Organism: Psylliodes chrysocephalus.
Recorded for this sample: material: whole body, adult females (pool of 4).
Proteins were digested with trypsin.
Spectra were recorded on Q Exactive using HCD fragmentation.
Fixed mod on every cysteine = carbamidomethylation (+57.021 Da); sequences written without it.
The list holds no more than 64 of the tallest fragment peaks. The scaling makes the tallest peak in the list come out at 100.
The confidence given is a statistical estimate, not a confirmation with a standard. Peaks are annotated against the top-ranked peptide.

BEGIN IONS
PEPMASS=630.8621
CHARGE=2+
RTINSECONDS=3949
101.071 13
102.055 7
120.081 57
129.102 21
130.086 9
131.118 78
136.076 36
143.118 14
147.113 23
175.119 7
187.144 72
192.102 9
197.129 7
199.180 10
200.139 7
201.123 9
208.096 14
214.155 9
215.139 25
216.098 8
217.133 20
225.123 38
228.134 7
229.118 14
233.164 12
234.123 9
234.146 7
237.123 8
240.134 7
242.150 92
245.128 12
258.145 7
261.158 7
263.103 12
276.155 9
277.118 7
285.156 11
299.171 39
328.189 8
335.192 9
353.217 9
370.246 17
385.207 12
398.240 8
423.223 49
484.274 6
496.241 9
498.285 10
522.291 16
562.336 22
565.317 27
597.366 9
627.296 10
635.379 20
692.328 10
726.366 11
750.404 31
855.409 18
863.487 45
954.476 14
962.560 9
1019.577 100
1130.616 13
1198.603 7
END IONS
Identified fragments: {"147.113": "y1", "276.155": "y2", "423.223": "y3", "522.291": "y4", "635.379": "y5", "750.404": "y6", "863.487": "y7", "962.560": "y8", "1019.577": "y9", "242.150": "b2", "299.171": "b3", "398.240": "b4", "129.102": "y1-H2O", "130.086": "y1-NH3", "258.145": "y2-H2O", "1130.616": "y10-NH3", "565.317": "y10-H2O++", "225.123": "b2-NH3", "214.155": "a2", "370.246": "a4", "201.123": "int(ID-CO)", "229.118": "int(ID)", "277.118": "int(FE)", "285.156": "int(QGV)", "328.189": "int(VID)", "385.207": "int(GVID)", "101.071": "imm Q", "102.055": "imm E", "120.081": "imm F"}
Best match: LQGVIDLVFEK, confident
Molecular formula: C59H97N13O17
Explained intensity: 58%
Backbone bonds with an ion: 9 of 10
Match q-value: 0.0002
Taxon: Psylliodes chrysocephalus
Observed mass: 1259.710 Da
Residues whose order the peaks leave open: L1-Q2
Apparently also in the isolation window: TIFDSQPFVEVEYTSK (3+, m/z 630.65): b2 215.139, y2 234.146, y3 335.192, y5 627.296, b6 692.328, y6 726.366, y7 855.409, y8 954.476, y10 1198.603